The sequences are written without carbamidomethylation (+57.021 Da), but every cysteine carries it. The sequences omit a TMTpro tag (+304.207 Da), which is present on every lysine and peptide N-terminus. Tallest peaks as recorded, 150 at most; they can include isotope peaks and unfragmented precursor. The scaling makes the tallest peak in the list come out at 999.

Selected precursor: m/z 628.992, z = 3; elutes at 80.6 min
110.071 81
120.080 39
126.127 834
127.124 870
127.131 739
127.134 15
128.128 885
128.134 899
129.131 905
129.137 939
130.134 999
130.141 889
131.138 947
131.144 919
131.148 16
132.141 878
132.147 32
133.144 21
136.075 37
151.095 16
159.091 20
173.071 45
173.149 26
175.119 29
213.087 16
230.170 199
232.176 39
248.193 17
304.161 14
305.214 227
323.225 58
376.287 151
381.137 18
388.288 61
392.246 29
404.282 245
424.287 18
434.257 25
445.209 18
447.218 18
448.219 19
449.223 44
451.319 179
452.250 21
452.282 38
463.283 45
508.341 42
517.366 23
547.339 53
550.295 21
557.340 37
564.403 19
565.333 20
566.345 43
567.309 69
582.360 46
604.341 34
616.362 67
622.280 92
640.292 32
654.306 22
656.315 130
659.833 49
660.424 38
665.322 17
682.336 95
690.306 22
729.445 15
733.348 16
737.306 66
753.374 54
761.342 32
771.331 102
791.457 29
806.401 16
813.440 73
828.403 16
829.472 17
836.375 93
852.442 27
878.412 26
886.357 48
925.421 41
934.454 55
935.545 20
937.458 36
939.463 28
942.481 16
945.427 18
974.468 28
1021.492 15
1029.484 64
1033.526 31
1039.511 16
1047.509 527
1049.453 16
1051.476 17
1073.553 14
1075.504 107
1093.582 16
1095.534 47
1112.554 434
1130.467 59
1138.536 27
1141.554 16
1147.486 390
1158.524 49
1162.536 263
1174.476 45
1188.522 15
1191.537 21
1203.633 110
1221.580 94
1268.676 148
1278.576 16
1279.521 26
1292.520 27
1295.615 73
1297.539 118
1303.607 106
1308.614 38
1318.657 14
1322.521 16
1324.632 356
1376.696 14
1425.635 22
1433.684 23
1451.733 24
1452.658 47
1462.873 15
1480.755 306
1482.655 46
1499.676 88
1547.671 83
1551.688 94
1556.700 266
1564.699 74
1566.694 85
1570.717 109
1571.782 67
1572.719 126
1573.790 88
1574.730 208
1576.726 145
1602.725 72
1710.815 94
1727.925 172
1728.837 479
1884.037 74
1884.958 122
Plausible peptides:
- FDDAVVQSDMK plus a sodium ion in place of a proton (+21.982 Da), site not determined - 0.40
Precursor neutral mass: 1883.954 Da
Peaks accounted for: 120.080 immonium F; 126.127 reporter ion; 127.124 reporter ion; 127.131 reporter ion; 127.134 reporter ion; 128.128 reporter ion; 128.134 reporter ion; 129.131 reporter ion; 129.137 reporter ion; 130.134 reporter ion; 130.141 reporter ion; 131.138 reporter ion; 131.144 reporter ion; 131.148 reporter ion; 132.141 reporter ion; 132.147 reporter ion; 133.144 reporter ion; 305.214 tag ion; 424.287 a1; 451.319 y1; 452.282 b1; 565.333 y2-17; 567.309 b2; 582.360 y2; 659.833 y9(2+); 682.336 b3; 753.374 b4; 806.401 y4; 852.442 b5; 934.454 y5; 1033.526 y6; 1203.633 y8; 1303.607 b9; 1318.657 y9; 1433.684 y10; 1884.958 parent

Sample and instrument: Species: Mus musculus. Sample details: material: chondrocytes; extract: total protein (unenriched); fraction: 11. The digest was prepared with trypsin. Spectra were acquired on Orbitrap Fusion Lumos.